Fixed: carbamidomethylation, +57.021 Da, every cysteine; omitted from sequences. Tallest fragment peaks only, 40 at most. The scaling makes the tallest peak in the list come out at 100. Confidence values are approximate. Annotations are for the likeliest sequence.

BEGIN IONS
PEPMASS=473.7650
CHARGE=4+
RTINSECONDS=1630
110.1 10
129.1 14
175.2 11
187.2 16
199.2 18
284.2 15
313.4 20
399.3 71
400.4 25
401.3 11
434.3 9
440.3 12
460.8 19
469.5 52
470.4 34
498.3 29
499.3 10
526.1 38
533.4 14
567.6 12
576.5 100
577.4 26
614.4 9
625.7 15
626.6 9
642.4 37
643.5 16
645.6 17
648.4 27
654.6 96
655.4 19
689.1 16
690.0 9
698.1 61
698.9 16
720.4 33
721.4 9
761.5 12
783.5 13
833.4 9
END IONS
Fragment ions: y1 (175.2) | y4 (440.3) | y9^2+ (526.1) | y10^2+ (576.5) | y12^2+ (654.6) | y13^2+ (698.1) | b4 (399.3) | b5 (498.3) | b7 (642.4) | y7-NH3 (783.5) | y12-H2O^2+ (645.6) | y13-H2O^2+ (689.1) | a1 (129.1) | a7 (614.4) | imm. H (110.1) | b4 13C (400.4) | b5 13C (499.3) | b7 13C (643.5)
Possible peptides:
* RGANVSGVTLHGFRPAPR 99%
Calculated monoisotopic mass: 1891.0289 Da
Share of listed intensity explained: 59%
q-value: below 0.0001
Protein: Uncharacterized protein (TGRH88_042670, A0A7J6K1T3)
Residues: 567-584
Measured neutral mass: 1891.031 Da
Order taken from the database: R1-N4, L10-R14, P15-P17

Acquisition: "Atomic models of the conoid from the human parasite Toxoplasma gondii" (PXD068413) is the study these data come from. Taxon: Toxoplasma gondii. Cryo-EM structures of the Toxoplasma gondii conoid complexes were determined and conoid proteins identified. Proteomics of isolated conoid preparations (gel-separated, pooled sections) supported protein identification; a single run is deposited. Cleavage enzyme: trypsin. The mass spectrometer was Orbitrap Eclipse. Fragments were measured at unit resolution, so match them within 0.5 m/z.